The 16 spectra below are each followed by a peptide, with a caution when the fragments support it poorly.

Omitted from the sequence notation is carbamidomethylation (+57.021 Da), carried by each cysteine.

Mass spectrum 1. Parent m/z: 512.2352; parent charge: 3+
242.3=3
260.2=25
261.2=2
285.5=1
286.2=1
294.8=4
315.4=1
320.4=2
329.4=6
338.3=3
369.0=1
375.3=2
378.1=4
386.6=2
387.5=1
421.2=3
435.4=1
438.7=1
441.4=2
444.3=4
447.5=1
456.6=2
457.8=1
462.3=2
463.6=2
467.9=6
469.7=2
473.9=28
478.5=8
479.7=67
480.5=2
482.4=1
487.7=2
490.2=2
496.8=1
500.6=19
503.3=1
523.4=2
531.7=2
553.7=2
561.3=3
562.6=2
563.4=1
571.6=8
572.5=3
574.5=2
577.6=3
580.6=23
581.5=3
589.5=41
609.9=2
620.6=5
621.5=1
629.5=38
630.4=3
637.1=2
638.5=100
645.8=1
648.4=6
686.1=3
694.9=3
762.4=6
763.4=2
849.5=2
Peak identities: 242.3: y2-18 | 260.2: y2 | 294.8: b5-98(2+) | 338.3: b6-98(2+) | 444.3: b7(2+) | 478.5: b8-18(2+) | 479.7: prec-98(3+) | 487.7: b8(2+) | 561.3: y5 | 580.6: b10(2+) | 589.5: b11-98(2+) | 629.5: b11-18(2+) | 638.5: b11(2+) | 648.4: y6 | 694.9: b12(2+) | 762.4: y7 | 763.4: y7+i
Potential peptides: {"RKS[Phospho]SFSNSADDIK": 0.55, "RKSS[Phospho]FSNSADDIK": 0.40}

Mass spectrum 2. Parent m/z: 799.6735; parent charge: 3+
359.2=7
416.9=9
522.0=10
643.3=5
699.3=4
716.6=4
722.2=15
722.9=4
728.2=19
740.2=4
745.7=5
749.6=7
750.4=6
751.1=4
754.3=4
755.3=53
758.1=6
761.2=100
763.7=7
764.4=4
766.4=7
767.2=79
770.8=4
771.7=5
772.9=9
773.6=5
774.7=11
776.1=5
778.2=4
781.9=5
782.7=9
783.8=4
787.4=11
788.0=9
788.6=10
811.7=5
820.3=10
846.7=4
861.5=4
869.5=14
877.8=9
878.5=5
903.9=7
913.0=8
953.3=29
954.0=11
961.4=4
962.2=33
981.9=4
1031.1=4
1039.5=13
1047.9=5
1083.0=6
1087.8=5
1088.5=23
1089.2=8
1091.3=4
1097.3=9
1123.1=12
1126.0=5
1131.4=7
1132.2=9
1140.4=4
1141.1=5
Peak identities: 359.2: y4-18 | 416.9: b6(2+) | 522.0: b8(2+) | 643.3: y6 | 728.2: b19-98(3+) | 767.2: prec-98(3+) | 771.7: b13-98(2+) | 820.3: b13(2+) | 861.5: y15(2+) | 877.8: b14(2+) | 961.4: b15(2+) | 962.2: b16-98(2+) | 1039.5: b17(2+) | 1097.3: b18(2+)
Potential peptides: {"QRDLYRPLSS[Phospho]DDLDS[Phospho]VGDSV": 0.45, "QRDLYRPLS[Phospho]SDDLDS[Phospho]VGDSV": 0.40, "QRDLY[Phospho]RPLSSDDLDS[Phospho]VGDSV": 0.10}

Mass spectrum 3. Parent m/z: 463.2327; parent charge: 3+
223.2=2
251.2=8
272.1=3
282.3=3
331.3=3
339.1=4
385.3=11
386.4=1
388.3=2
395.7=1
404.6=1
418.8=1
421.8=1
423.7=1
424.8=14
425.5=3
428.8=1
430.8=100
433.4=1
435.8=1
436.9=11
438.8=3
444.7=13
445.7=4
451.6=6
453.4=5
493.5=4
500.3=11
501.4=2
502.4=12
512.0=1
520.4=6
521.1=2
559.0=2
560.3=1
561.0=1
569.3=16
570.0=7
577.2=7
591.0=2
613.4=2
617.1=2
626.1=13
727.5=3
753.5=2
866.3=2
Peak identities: 251.2: b2 | 272.1: y2 | 282.3: b5-98(2+) | 331.3: b5(2+) | 339.1: b6-98(2+) | 385.3: y3 | 386.4: y3+i | 388.3: b6(2+) | 430.8: prec-98(3+) | 438.8: y7-18(2+) | 444.7: b7(2+) | 453.4: b8-98(2+) | 493.5: b8-18(2+) | 500.3: y4 | 501.4: y4+i | 502.4: b8(2+) | 520.4: y9-98(2+) | 569.3: y9(2+) | 613.4: y5 | 626.1: y10(2+) | 727.5: y6
Potential peptides: {"HLSRS[Phospho]NIDIPR": 0.55, "HLS[Phospho]RSNIDIPR": 0.45}

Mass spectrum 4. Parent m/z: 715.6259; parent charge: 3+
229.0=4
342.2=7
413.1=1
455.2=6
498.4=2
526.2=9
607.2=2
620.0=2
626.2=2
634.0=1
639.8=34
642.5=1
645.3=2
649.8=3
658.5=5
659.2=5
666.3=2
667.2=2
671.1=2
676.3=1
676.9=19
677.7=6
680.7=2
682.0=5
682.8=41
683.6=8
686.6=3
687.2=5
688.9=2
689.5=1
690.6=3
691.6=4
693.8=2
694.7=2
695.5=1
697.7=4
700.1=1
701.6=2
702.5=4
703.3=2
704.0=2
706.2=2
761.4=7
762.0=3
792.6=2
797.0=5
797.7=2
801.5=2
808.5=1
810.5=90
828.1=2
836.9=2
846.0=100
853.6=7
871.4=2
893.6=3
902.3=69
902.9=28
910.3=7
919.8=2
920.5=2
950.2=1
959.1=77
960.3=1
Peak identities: 229.0: b2 | 342.2: b3 | 455.2: b4 | 526.2: b5 | 639.8: y17(3+) | 676.9: b12(2+) | 682.8: prec-98(3+) | 761.4: y14-98(2+) | 797.0: y15-98(2+) | 810.5: y14(2+) | 846.0: y15(2+) | 853.6: y16-98(2+) | 902.3: y16(2+) | 959.1: y17(2+)
Potential peptides: {"DIILAPESCEGS[Phospho]PSSAHS[Phospho]K": 0.35, "DIILAPESCEGS[Phospho]PSS[Phospho]AHSK": 0.20, "DIILAPESCEGS[Phospho]PS[Phospho]SAHSK": 0.20, "DIILAPES[Phospho]CEGSPSSAHS[Phospho]K": 0.05, "none of these": 0.20}

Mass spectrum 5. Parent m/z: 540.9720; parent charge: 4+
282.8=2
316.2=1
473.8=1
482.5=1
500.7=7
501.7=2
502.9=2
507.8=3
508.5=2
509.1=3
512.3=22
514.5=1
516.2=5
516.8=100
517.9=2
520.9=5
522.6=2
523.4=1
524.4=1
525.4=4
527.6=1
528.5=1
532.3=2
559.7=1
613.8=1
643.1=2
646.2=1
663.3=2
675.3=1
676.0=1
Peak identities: 500.7: y12-98(3+) | 508.5: y8-98(2+) | 516.8: prec-98(4+)
Potential peptides: {"HSSHDM[Oxidation]LSHS[Phospho]WEGNRER": 0.25, "HS[Phospho]SHDM[Oxidation]LSHSWEGNRER": 0.25, "HSS[Phospho]HDM[Oxidation]LSHSWEGNRER": 0.20, "HSSHDM[Oxidation]LS[Phospho]HSWEGNRER": 0.20}

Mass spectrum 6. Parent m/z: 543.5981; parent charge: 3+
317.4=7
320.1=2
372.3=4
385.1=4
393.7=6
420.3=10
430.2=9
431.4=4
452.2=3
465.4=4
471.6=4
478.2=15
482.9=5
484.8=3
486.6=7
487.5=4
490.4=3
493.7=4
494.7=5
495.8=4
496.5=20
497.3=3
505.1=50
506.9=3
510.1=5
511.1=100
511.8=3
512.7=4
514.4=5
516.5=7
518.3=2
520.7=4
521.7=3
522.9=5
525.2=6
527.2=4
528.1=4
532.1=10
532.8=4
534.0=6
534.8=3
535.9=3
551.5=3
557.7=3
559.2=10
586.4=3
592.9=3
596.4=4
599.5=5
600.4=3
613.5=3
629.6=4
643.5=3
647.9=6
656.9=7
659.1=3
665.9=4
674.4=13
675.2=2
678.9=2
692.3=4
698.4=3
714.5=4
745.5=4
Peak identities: 372.3: b3 | 430.2: y4 | 478.2: b8(2+) | 511.1: prec-98(3+) | 532.1: y10-98(2+) | 559.2: y5 | 674.4: y6 | 675.2: y6+i
Potential peptides: {"SKRPTS[Phospho]FADELAAR": 0.45, "S[Phospho]KRPTSFADELAAR": 0.30, "SKRPT[Phospho]SFADELAAR": 0.20}

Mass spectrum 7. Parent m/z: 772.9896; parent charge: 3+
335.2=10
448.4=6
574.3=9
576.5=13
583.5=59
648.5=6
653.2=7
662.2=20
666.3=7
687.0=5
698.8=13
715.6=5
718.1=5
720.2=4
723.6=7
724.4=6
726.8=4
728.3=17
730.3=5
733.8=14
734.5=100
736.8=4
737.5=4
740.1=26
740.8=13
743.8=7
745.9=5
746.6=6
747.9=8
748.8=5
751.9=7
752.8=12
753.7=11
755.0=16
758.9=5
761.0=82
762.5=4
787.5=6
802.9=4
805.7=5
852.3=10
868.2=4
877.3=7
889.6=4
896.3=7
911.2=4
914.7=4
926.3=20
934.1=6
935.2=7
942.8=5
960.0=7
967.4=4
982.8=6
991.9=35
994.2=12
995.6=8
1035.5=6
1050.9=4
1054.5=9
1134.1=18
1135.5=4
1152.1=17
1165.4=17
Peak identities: 335.2: y3 | 574.3: y11-18(2+) | 576.5: b11(2+) or b12-98(2+) | 583.5: y11(2+) | 662.2: y13(2+) | 726.8: y14(2+) | 740.8: prec-98(3+) | 752.8: b15-18(2+) | 852.3: y8 | 926.3: b18-18(2+) | 942.8: b19-98(2+) | 967.4: y9 | 991.9: b19(2+) | 994.2: b9 | 1035.5: b20(2+) | 1134.1: b11-18 | 1152.1: b11 | 1165.4: y11
Potential peptides: {"AAS[Phospho]ADS[Phospho]TTEGTPTDGFTVLSTK": 0.85, "none of these": 0.15}
Modified residues: phosphorylation on S3 and phosphorylation on S6
Molecular formula: C90H147N23O44P2
Monoisotopic mass: 2315.9447 Da

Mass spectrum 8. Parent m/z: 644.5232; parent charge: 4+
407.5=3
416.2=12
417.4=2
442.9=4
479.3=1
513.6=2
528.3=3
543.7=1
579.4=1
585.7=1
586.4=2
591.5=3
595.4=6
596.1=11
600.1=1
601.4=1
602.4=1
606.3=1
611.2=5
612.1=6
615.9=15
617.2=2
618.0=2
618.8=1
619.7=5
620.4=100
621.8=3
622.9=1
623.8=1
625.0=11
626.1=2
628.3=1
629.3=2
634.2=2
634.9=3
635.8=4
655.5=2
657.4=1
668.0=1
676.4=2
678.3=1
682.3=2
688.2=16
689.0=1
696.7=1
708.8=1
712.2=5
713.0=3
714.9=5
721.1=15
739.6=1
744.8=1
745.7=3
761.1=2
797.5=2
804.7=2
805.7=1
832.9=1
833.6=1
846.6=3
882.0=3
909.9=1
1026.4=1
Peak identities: 416.2: b4 | 417.4: b4+i | 442.9: b8(2+) | 528.3: y9(2+) | 611.2: y5-17 | 620.4: prec-98(4+) | 676.4: b6 | 688.2: y19-98(3+) or y18(3+) | 721.1: y19(3+) | 797.5: y15-98(2+) | 846.6: y15(2+) | 882.0: y16(2+)
Potential peptides: {"GRSDPYHATTGPLS[Phospho]PSKDCGS[Phospho]PK": 0.75, "GRSDPYHATTGPLSPS[Phospho]KDCGS[Phospho]PK": 0.10, "none of these": 0.15}

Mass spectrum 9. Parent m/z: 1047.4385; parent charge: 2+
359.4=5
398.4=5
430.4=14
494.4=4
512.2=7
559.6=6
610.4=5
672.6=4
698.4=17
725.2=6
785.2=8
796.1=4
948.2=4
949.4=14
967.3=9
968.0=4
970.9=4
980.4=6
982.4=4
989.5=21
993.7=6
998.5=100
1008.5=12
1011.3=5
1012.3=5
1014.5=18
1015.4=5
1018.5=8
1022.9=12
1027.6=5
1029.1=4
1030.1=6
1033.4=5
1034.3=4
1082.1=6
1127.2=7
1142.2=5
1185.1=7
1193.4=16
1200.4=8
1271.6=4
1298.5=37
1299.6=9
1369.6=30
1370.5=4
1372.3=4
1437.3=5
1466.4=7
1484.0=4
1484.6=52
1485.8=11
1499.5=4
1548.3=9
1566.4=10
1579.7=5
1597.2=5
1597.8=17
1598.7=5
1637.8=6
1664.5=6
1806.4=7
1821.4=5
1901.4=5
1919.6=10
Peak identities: 359.4: y3 | 430.4: y4 | 512.2: b5-98 | 610.4: b5 | 672.6: y6 | 698.4: b7-98 | 725.2: b6 | 785.2: b8-98 | 949.4: y8-18 | 967.3: y8 | 998.5: prec-98(2+) | 1193.4: y10-18 | 1200.4: y11-98 | 1271.6: y12-98 | 1298.5: y11 | 1299.6: y11+i | 1369.6: y12 | 1370.5: y12+i | 1484.6: y13 | 1485.8: y13+i | 1566.4: b14-98 | 1579.7: y14-18 | 1597.8: y14 | 1598.7: y14+i | 1637.8: b15-98 | 1664.5: b14 | 1919.6: b17
Potential peptides: {"SES[Phospho]LIDASEDS[Phospho]QLEAAIR": 0.60, "S[Phospho]ESLIDASEDS[Phospho]QLEAAIR": 0.35}

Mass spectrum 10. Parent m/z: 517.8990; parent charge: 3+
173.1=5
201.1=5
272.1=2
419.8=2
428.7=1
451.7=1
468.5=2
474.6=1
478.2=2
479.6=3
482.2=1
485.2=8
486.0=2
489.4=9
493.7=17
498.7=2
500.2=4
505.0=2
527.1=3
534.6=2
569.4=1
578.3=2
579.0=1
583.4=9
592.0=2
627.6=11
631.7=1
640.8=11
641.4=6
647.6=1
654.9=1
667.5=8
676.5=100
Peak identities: 173.1: a2 | 201.1: b2 | 485.2: prec-98(3+) | 500.2: b5 | 527.1: y9(2+) | 583.4: y10(2+) | 627.6: y12-98(2+) | 640.8: y11(2+) | 676.5: y12(2+)
Potential peptides: {"SLADIGKTVSS[Phospho]AS[Phospho]R": 0.35, "SLADIGKT[Phospho]VS[Phospho]SASR": 0.15, "SLADIGKTVS[Phospho]SAS[Phospho]R": 0.15, "SLADIGKT[Phospho]VSSAS[Phospho]R": 0.10, "none of these": 0.25}

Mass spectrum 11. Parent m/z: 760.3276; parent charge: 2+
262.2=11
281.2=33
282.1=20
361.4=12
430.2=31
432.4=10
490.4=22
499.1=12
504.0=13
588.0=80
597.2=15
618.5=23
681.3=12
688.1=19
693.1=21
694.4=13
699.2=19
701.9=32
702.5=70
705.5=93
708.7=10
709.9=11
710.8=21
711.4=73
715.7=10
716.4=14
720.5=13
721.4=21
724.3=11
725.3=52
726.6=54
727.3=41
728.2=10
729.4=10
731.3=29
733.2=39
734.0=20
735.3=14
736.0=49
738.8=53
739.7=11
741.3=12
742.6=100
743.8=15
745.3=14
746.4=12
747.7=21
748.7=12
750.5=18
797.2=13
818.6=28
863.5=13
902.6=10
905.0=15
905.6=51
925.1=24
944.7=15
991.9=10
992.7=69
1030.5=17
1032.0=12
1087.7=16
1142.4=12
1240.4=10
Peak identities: 262.2: y2 | 361.4: y3 | 430.2: b4-98 | 490.4: y4 | 588.0: y11-98(2+) | 597.2: b5-18 | 618.5: y5 | 702.5: b6 | 705.5: y6 | 711.4: prec-98(2+) | 818.6: y7 | 902.6: b8 | 905.6: y8 | 992.7: y9 | 1030.5: b9 | 1087.7: y10-18 | 1142.4: b10-17
Potential peptides: {"CSS[Phospho]LSSLSQEVSR": 0.85, "CS[Phospho]SLSSLSQEVSR": 0.10}
Modified residues: phosphorylation on S3
Molecular formula: C56H99N18O27PS
Monoisotopic mass: 1518.6385 Da
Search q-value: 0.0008

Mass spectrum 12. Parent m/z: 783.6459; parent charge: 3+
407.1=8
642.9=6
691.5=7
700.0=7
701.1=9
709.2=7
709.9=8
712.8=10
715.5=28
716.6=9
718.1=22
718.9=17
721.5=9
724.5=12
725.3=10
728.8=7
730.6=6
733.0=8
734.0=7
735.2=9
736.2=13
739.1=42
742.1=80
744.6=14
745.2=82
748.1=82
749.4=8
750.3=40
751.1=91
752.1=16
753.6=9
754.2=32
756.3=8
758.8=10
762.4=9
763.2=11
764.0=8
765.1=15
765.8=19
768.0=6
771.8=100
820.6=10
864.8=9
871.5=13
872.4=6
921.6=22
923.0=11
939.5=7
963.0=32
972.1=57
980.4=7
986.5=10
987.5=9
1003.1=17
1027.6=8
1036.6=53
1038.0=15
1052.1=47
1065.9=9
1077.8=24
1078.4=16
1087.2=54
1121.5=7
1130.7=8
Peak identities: 407.1: y4 | 701.1: b11(2+) | 724.5: y13(2+) | 749.4: y7 | 751.1: prec-98(3+) | 754.2: b19(3+) | 756.3: b12-18(2+) | 765.1: b12(2+) | 768.0: y14(2+) | 820.6: y8 | 864.8: b14(2+) | 921.6: b15(2+) | 923.0: b16-98(2+) | 963.0: b16-18(2+) | 972.1: b16(2+) | 980.4: y17-18(2+) | 1036.6: b17(2+) | 1038.0: b18-98(2+) | 1087.2: b18(2+) | 1121.5: b19-18(2+) | 1130.7: b19(2+)
Potential peptides: {"FSHS[Phospho]YLSDS[Phospho]DTEAKLTETSA": 0.15, "FS[Phospho]HSYLSDS[Phospho]DTEAKLTETSA": 0.15, "FSHSYLS[Phospho]DS[Phospho]DTEAKLTETSA": 0.10, "FSHS[Phospho]YLS[Phospho]DSDTEAKLTETSA": 0.10, "none of these": 0.50}

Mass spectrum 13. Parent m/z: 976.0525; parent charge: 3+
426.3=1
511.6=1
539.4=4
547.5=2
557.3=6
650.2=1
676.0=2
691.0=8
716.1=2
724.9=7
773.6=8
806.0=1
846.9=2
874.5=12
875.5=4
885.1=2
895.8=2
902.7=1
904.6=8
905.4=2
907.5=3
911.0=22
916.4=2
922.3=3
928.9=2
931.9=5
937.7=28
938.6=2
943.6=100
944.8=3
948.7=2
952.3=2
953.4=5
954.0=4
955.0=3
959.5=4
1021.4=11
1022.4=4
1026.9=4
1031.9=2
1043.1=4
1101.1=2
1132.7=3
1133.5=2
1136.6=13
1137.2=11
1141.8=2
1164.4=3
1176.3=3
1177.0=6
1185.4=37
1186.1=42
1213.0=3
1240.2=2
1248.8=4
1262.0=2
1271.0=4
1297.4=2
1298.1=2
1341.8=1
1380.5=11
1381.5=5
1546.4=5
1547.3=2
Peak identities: 691.0: y12(2+) | 724.9: b14-98(2+) | 874.5: y8 | 875.5: y8+i | 895.8: b16(2+) | 904.6: b17-98(2+) | 943.6: prec-98(3+) | 953.4: b17(2+) | 959.5: y17(2+) | 1021.4: y9 | 1022.4: y9+i | 1043.1: y18(2+) | 1136.6: y10 | 1185.4: b22-98(2+) | 1213.0: y22-98(2+) | 1262.0: y22(2+) | 1297.4: y23(2+) | 1380.5: y12 | 1381.5: y12+i | 1546.4: b14 | 1547.3: b14+i
Potential peptides: {"M[Oxidation]GQAGS[Phospho]TIS[Phospho]NSHAQPFDFPDDSQNAK": 0.50, "M[Oxidation]GQAGS[Phospho]T[Phospho]ISNSHAQPFDFPDDSQNAK": 0.35, "M[Oxidation]GQAGST[Phospho]IS[Phospho]NSHAQPFDFPDDSQNAK": 0.05, "M[Oxidation]GQAGS[Phospho]TISNS[Phospho]HAQPFDFPDDSQNAK": 0.05}

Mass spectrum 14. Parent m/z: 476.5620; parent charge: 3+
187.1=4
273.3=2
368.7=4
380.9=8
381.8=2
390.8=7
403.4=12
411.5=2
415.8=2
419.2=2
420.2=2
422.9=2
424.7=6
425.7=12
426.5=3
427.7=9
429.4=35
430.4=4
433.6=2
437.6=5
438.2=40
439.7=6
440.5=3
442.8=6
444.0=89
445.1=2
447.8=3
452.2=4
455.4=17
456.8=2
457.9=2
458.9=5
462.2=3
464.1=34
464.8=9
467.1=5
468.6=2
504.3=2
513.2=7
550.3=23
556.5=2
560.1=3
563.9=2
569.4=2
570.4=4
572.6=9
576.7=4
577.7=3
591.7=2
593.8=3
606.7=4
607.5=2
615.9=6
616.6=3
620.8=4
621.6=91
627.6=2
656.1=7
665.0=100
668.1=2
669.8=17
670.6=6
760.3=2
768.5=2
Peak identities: 187.1: b2 | 390.8: b8-98(2+) | 403.4: y3 | 444.0: prec-98(3+) | 455.4: y7-18(2+) | 464.1: y7(2+) or b9-98(2+) | 550.3: y4 | 572.6: y10-98(2+) | 621.6: y10(2+) | 665.0: y11(2+) | 760.3: y6
Potential peptides: {"VSGRTS[Phospho]PLM[Oxidation]LDR": 0.80, "VSGRT[Phospho]SPLM[Oxidation]LDR": 0.20}

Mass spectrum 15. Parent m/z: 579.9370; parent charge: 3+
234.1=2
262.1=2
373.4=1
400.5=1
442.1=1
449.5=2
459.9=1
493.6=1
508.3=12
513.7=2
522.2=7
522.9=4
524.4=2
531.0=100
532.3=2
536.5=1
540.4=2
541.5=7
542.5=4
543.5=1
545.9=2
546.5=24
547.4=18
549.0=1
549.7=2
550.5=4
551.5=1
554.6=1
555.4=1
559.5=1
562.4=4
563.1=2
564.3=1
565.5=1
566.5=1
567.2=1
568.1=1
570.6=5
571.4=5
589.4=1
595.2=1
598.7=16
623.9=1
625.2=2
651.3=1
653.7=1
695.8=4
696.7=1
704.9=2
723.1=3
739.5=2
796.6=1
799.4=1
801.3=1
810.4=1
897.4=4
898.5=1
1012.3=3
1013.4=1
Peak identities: 508.3: y9(2+) | 598.7: y10(2+) or b11(2+)
Potential peptides: {"VQGTGVT[Phospho]PPPT[Phospho]PLGTR": 0.80, "VQGTGVT[Phospho]PPPTPLGT[Phospho]R": 0.10}

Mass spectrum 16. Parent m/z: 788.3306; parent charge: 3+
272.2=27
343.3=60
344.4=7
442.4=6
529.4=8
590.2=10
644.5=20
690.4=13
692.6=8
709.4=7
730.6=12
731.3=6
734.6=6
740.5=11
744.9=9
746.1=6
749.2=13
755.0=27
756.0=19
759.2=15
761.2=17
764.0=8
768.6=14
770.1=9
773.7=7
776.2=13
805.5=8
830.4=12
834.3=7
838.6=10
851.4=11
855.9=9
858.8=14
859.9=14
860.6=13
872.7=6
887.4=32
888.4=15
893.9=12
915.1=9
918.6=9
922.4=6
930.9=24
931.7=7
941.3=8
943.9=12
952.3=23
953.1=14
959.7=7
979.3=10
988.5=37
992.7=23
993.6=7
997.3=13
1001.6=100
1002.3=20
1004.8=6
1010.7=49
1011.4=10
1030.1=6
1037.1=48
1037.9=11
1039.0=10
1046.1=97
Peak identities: 272.2: y2 | 343.3: y3 | 442.4: y4 | 529.4: y5 | 590.2: b5 | 644.5: y6 | 740.5: y7-17 | 755.0: b15-98(2+) | 773.7: y13(2+) | 830.4: y15(2+) | 838.6: y17-98(2+) | 851.4: b16-18(2+) | 860.6: b16(2+) | 887.4: y17(2+) | 930.9: y18(2+) | 988.5: y19(2+) | 1001.6: y9 | 1010.7: b19(2+) | 1030.1: y20-18(2+) | 1046.1: b21-98(2+)
Potential peptides: {"[Acetyl]-MLTDSGGGGTS[Phospho]FEEDLDSVAPR": 0.65, "[Acetyl]-MLTDSGGGGT[Phospho]SFEEDLDSVAPR": 0.35}

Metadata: Biological source: Mus musculus. The study asks whether chitinase-like protein 3 (CHIL3), secreted by endothelial colony-forming cells, acts as a niche factor for neural stem cells. Mouse secondary neurospheres were cultured with recombinant CHIL3 or with control medium plus FGF-2 and EGF for 3 or 7 days, and their phosphoproteomes were compared by label-free nanoLC-MS/MS. Digested with trypsin. Mass spectrometer used: LTQ Orbitrap. Fragment m/z values are accurate only to about 0.5.